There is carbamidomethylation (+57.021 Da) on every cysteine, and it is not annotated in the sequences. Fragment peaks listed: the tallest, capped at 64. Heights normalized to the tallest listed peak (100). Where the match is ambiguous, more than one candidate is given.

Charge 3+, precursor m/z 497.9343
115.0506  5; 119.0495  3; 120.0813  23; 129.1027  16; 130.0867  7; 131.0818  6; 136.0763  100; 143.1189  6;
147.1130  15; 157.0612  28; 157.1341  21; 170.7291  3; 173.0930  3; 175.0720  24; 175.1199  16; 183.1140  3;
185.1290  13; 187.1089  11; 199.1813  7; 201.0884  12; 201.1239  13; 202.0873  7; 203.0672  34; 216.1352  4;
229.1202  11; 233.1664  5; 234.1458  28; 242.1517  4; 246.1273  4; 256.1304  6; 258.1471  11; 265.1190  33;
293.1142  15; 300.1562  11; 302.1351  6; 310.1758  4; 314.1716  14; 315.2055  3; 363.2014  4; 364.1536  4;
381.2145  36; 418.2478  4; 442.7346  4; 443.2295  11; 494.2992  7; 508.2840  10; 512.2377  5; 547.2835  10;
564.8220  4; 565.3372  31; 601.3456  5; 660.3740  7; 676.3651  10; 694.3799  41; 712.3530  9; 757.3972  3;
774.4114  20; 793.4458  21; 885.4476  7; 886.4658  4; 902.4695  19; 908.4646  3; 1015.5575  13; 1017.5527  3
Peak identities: 175.1199 (y1 +R) | 418.2478 (y3 +KD) | 547.2835 (y4 +E) | 660.3740 (y5 +L) | 774.4114 (y6 +N) | 902.4695 (y7 +Q) | 1015.5575 (y8 +I) | 508.2840 (y8^2) | 564.8220 (y9^2 +I) | 293.1142 (b2 +YE) | 364.1536 (b3 +A) | 757.3972 (y6-17) | 885.4476 (y7-17) | 442.7346 (y7-18^2) | 443.2295 (y7-17^2) | 265.1190 (a2) | 314.1716 (EAI internal) | 136.0763 (imm Y)
Top hit: YEAIIQNLEKDR
Confidence: secure, 99%
Chemical formula: C65H106N18O22
Share of listed intensity explained: 35%
Bonds covered: 9 of 11
Protein match: RB1-inducible coiled-coil protein 1 (RB1CC1, Q8TDY2)
Organism: Homo sapiens
Apparently also in the isolation window: SDVEAIFSK, charge 2, m/z 498.26; its peaks: 147.1130 (y1) | 203.0672 (b2) | 234.1458 (y2) | 302.1351 (b3) | 381.2145 (y3) | 494.2992 (y4) | 565.3372 (y5) | 694.3799 (y6) | 793.4458 (y7)

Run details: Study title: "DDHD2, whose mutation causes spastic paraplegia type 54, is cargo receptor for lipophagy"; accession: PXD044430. In terms of species, the sample is from Homo sapiens. Sample details: strain: 293T; material: cell lysate; genotype: FLAG-DDHD2 overexpression; treatment: oleic acid; extract: anti-FLAG immunoprecipitation. Cleaved with trypsin. Note that the data were acquired on Orbitrap Fusion Lumos with HCD fragmentation.